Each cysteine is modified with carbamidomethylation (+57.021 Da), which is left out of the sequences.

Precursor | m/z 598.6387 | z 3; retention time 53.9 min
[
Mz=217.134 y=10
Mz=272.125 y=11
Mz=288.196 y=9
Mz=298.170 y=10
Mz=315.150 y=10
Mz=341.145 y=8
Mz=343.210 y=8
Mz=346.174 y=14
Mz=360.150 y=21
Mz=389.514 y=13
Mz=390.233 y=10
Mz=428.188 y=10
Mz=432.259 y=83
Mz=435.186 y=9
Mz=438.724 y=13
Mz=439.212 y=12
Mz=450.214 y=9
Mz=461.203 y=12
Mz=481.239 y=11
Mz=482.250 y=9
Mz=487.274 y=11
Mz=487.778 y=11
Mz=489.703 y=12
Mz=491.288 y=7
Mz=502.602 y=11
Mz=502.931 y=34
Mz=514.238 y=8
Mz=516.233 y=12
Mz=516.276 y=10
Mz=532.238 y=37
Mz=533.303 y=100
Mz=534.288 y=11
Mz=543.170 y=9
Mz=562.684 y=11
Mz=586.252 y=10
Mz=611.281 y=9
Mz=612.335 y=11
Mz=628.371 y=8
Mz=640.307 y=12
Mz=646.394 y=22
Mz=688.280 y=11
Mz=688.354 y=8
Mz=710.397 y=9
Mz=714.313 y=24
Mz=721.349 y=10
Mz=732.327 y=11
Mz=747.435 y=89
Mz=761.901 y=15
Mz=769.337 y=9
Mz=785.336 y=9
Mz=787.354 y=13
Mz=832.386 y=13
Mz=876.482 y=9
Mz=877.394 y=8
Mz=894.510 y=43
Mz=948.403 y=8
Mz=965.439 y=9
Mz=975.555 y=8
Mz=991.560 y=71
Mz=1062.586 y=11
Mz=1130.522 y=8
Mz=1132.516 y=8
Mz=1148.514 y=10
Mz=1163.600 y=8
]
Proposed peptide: N(deam)GVPFDTAPFTITSGIR, 95%
Share of listed intensity explained: 58%; Backbone bonds with an ion: 8 of 16; From protein: Serine hydroxymethyltransferase (glyA, Q9A8J6); Location: 353-369; Species: Caulobacter vibrioides; Observed mass: 1792.894 Da; Stretches of unproven order: N1-V3, P4-T7, S14-R17
Assigned peaks:
[
Mz=217.134 y=10 ann=none
Mz=272.125 y=11 ann=b3+
Mz=288.196 y=9 ann=none
Mz=298.170 y=10 ann=none
Mz=315.150 y=10 ann=none
Mz=341.145 y=8 ann=none
Mz=343.210 y=8 ann=none
Mz=346.174 y=14 ann=none
Mz=360.150 y=21 ann=none
Mz=389.514 y=13 ann=none
Mz=390.233 y=10 ann=none
Mz=428.188 y=10 ann=none
Mz=432.259 y=83 ann=y4+
Mz=435.186 y=9 ann=int FDTA
Mz=438.724 y=13 ann=none
Mz=439.212 y=12 ann=none
Mz=450.214 y=9 ann=none
Mz=461.203 y=12 ann=int PFDT
Mz=481.239 y=11 ann=none
Mz=482.250 y=9 ann=none
Mz=487.274 y=11 ann=y9-H2O++
Mz=487.778 y=11 ann=y9-NH3++
Mz=489.703 y=12 ann=none
Mz=491.288 y=7 ann=none
Mz=502.602 y=11 ann=none
Mz=502.931 y=34 ann=none
Mz=514.238 y=8 ann=none
Mz=516.233 y=12 ann=none
Mz=516.276 y=10 ann=y5-NH3+
Mz=532.238 y=37 ann=int PFDTA
Mz=533.303 y=100 ann=y5+
Mz=534.288 y=11 ann=none
Mz=543.170 y=9 ann=none
Mz=562.684 y=11 ann=none
Mz=586.252 y=10 ann=none
Mz=611.281 y=9 ann=none
Mz=612.335 y=11 ann=none
Mz=628.371 y=8 ann=y6-H2O+
Mz=640.307 y=12 ann=none
Mz=646.394 y=22 ann=y6+
Mz=688.280 y=11 ann=none
Mz=688.354 y=8 ann=none
Mz=710.397 y=9 ann=none
Mz=714.313 y=24 ann=b7-H2O+
Mz=721.349 y=10 ann=none
Mz=732.327 y=11 ann=b7+
Mz=747.435 y=89 ann=y7+
Mz=761.901 y=15 ann=y14++
Mz=769.337 y=9 ann=none
Mz=785.336 y=9 ann=b8-H2O+
Mz=787.354 y=13 ann=none
Mz=832.386 y=13 ann=none
Mz=876.482 y=9 ann=y8-H2O+
Mz=877.394 y=8 ann=none
Mz=894.510 y=43 ann=y8+
Mz=948.403 y=8 ann=none
Mz=965.439 y=9 ann=none
Mz=975.555 y=8 ann=none
Mz=991.560 y=71 ann=y9+
Mz=1062.586 y=11 ann=y10+
Mz=1130.522 y=8 ann=b11-H2O+
Mz=1132.516 y=8 ann=none
Mz=1148.514 y=10 ann=b11+
Mz=1163.600 y=8 ann=none
]

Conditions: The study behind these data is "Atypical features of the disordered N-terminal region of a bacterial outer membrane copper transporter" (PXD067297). The specimen is from Caulobacter vibrioides NA1000. The sample: strain: NA1000; medium: PYE. The sample was digested using trypsin. MS instrument: timsTOF Pro.